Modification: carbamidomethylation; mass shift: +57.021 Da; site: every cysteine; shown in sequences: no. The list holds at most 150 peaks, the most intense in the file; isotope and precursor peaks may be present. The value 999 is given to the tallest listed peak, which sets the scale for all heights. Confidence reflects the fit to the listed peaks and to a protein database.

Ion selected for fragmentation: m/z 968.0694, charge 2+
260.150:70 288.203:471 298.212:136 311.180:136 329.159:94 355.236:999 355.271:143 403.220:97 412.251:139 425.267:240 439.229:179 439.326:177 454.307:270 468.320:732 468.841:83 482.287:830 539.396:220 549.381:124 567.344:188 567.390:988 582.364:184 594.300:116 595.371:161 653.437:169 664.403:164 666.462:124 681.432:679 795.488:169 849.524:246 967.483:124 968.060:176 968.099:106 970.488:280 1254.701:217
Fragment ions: 288.203 y2 | 355.236 b3 | 425.267 y3 | 454.307 internal LQLV | 468.320 b4 | 482.287 y4 | 539.396 a5 | 549.381 b5-18 | 567.390 b5 | 595.371 y5 | 653.437 a6 | 664.403 b6-17 | 681.432 b6 | 795.488 y7 | 849.524 b8 | 1254.701 y11
Top candidate: LLQLVNPAYQSLLGHLR (confidence 0.99)
Chemical formula: C89H147N25O23 | Precursor error: +7.3 ppm | Explained intensity: 72% | Cleavages seen: 10 of 16 | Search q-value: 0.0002 | Protein match: Protein ROOT HAIR DEFECTIVE 3 homolog (LOC123443749, A0A8I6XYU0) | Residues: 360-376 | Measured neutral mass: 1934.124 Da

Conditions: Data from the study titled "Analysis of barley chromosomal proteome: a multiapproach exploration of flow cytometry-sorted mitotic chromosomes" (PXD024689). Organism of origin: Hordeum vulgare. Formaldehyde-fixed flow-sorted chromosomes were decrosslinked by heat, DNA digested by nuclease, proteins digested with trypsin in-gel or in-solution, peptides fractionated by SCX or reversed-phase microgradient, then nanoLC-MS/MS on a maXis UHR-Q-TOF, top-5 data-dependent CID. Sample details: strain: Morex. For digestion, trypsin was used. Data were collected on maXis.